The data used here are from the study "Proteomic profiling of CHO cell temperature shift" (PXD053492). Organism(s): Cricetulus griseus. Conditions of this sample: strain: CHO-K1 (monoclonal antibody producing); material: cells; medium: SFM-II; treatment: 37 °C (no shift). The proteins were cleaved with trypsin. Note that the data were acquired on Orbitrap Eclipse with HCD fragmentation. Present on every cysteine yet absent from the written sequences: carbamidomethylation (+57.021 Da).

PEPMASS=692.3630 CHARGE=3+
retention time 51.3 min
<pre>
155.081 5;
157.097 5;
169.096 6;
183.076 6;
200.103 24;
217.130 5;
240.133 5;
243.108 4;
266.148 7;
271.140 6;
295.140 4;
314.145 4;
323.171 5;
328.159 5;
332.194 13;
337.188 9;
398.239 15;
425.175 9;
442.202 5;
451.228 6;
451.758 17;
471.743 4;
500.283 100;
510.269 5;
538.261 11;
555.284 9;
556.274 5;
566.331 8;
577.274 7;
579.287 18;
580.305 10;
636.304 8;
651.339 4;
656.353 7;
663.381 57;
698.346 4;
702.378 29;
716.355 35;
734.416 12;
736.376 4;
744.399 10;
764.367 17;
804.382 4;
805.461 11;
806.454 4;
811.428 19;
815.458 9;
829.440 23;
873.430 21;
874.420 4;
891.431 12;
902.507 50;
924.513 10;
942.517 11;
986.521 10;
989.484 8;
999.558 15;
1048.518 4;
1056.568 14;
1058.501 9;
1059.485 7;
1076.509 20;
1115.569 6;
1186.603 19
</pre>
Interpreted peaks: 500.28 is y11 2+, 663.38 is y7, 902.51 is y10, 1076.51 is b12, 579.29 is internal PPQQQ, 451.76 is y10 2+, 764.37 is b8, 398.24 is y4, 999.56 is y11, 332.19 is y7 2+, 734.42 is y8, 805.46 is y9, 1058.50 is b12-H2O, 337.19 is internal PPAA, 566.33 is y6, 989.48 is b11, 636.30 is b7, 266.15 is internal APP, 1059.49 is b12-NH3, 656.35 is y15 2+, 451.23 is internal PPQQ, 169.10 is internal AP, 155.08 is internal PG, 240.13 is internal PAA, 323.17 is internal PPQ, 736.38 is a8, 1048.52 is a12
Peptide call: GGAPPQQQPGASPPAAPPAPGPK - fairly confident, 90%
Elemental formula: C92H143N27O28
Theoretical neutral mass: 2074.0596 Da
Error: +3.7 ppm
Backbone bonds with an ion: 10 of 22
Precursor neutral mass: 2074.067 Da
Order not shown by the fragments: G1-Q7, P9-A11, P18-A19, P20-K23
Another precursor seems to contribute: AQAELEAQELQR, 2+, precursor 693.35. Ions: 200.10 is b2, 271.14 is b3, 744.40 is y6, 986.52 is y8, 1115.57 is y9, 1186.60 is y10